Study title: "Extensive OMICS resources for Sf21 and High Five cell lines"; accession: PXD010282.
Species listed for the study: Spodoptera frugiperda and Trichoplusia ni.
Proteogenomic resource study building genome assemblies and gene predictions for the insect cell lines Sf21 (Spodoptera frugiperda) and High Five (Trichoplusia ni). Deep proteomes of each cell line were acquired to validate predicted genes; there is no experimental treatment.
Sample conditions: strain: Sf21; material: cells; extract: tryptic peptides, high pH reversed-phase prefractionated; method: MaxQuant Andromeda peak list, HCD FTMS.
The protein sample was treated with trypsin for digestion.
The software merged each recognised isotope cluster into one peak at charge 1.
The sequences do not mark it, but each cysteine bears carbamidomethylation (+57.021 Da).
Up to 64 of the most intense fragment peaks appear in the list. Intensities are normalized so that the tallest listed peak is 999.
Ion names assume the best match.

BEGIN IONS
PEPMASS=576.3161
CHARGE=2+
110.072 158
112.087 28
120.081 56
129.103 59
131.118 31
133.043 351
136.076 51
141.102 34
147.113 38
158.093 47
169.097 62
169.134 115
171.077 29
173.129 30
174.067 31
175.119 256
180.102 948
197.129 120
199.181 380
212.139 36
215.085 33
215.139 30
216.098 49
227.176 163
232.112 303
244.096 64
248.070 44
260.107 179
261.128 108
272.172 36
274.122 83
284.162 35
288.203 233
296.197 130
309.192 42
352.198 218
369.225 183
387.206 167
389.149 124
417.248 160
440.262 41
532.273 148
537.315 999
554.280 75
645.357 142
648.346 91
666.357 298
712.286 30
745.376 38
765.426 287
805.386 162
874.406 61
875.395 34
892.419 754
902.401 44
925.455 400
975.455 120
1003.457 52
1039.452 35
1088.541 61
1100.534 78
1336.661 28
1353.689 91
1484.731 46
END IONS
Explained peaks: 112.087 is Imm-R-NH3, 133.043 is Imm-C(cam), 158.093 is y1-NH3, 175.119 is y1, 199.181 is a2, 227.176 is b2, 272.172 is y2, 352.198 is y3-NH3, 369.225 is y3, 387.206 is b3, 389.149 is int. CVE, 440.262 is y4, 537.315 is y5, 648.346 is y6-H2O, 666.357 is y6, 765.426 is y7, 925.455 is y8
Best candidate: LLCVEPAPPR, probability 0.99
Share of listed intensity explained: 43%; Residues whose order the peaks leave open: none